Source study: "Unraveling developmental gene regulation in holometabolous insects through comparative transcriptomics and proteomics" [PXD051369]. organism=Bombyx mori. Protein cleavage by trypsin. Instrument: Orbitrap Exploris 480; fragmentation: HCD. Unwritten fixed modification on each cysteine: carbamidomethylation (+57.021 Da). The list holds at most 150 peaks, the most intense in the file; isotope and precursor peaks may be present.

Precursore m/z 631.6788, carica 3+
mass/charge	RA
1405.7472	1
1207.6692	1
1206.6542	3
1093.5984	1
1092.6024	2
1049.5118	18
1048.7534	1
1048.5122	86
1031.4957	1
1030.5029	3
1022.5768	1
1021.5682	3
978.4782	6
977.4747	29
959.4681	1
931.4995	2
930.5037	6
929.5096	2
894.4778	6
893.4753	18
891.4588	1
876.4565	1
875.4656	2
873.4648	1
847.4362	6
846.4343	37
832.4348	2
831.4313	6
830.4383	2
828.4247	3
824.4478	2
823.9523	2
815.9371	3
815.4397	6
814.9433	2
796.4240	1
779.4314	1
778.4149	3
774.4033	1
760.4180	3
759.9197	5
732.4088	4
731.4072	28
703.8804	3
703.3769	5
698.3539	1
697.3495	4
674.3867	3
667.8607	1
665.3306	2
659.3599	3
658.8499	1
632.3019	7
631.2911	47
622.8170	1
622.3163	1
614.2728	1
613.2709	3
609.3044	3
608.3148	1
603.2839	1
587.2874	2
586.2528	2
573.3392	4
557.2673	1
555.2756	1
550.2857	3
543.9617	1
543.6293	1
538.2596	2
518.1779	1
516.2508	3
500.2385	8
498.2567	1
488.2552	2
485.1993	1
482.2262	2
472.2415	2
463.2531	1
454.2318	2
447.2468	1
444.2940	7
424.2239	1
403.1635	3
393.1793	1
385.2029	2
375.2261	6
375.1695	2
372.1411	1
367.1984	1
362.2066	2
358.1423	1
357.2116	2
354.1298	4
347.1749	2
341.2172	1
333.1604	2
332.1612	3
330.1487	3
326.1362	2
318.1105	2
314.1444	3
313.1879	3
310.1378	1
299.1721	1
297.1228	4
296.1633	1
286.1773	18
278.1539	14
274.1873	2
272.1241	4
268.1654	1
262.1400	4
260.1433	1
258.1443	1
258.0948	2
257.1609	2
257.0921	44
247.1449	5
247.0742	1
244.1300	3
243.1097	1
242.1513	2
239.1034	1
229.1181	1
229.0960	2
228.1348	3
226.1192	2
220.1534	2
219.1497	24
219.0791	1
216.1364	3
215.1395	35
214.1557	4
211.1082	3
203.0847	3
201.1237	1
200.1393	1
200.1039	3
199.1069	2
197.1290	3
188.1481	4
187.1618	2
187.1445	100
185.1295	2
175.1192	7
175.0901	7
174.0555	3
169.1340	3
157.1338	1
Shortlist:
* FVQLAQNAKPVFSTSQK (strong)
Modified residues: none
Chemical formula: C86H137N23O25
Theoretical neutral mass: 1892.0156 Da
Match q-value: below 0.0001
Precursor neutral mass: 1892.015 Da
Order not fixed by the main ion series: F1-V2, S15-K17
Annotated peaks: 362.2066: y3, 463.2531: y4, 550.2857: y5, 697.3495: y6, 796.4240: y7, 893.4753: y8, 447.2468: y8++, 1021.5682: y9, 1092.6024: y10, 1206.6542: y11, 667.8607: y12++, 1405.7472: y13, 703.3769: y13++, 759.9197: y14++, 823.9523: y15++, 247.1449: b2, 257.1609: y2-H2O, 258.1443: y2-NH3, 778.4149: y7-H2O, 875.4656: y8-H2O, 876.4565: y8-NH3, 658.8499: y12-H2O++, 814.9433: y15-H2O++, 815.4397: y15-NH3++, 219.1497: a2, 220.1534: a2 isotope, 698.3539: y6 isotope, 703.8804: y13++ isotope, 760.4180: y14++ isotope, 815.9371: y15-NH3++ isotope, 824.4478: y15++ isotope, 894.4778: y8 isotope, 1022.5768: y9 isotope, 1093.5984: y10 isotope